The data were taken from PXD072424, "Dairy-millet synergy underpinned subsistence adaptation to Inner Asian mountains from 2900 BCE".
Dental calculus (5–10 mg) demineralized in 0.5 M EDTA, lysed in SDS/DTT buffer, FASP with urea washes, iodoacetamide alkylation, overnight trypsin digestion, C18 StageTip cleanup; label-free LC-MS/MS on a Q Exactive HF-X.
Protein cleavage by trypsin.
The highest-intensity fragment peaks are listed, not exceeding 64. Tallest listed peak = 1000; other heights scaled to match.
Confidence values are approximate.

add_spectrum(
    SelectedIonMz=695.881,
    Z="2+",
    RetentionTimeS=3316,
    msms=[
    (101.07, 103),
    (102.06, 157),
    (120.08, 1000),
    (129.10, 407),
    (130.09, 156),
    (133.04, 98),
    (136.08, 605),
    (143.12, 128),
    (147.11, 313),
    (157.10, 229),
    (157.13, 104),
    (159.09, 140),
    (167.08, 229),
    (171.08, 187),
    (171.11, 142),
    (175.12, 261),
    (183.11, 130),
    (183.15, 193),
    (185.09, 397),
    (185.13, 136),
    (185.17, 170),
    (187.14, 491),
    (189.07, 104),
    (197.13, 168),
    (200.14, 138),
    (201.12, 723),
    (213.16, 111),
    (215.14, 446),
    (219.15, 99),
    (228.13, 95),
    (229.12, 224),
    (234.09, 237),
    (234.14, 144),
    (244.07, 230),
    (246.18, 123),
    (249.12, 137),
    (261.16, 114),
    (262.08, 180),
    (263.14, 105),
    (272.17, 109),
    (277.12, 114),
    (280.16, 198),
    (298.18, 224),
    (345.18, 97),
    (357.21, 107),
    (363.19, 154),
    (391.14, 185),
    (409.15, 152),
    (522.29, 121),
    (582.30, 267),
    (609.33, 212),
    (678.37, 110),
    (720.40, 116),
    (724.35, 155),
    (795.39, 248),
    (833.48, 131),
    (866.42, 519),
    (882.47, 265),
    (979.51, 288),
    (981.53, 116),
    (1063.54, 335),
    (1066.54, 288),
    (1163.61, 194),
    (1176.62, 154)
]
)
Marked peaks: 175.12 -> y1, 272.17 -> y2, 720.40 -> y6, 833.48 -> y7, 1063.54 -> y9, 1176.62 -> y10, 215.14 -> b2, 197.13 -> b2-18, 187.14 -> a2, 120.08 -> imm(F)
Peptide call: TLIDDLSFTLPR (confidence 0.99)
Mods: none
Neutral mass: 1389.747 Da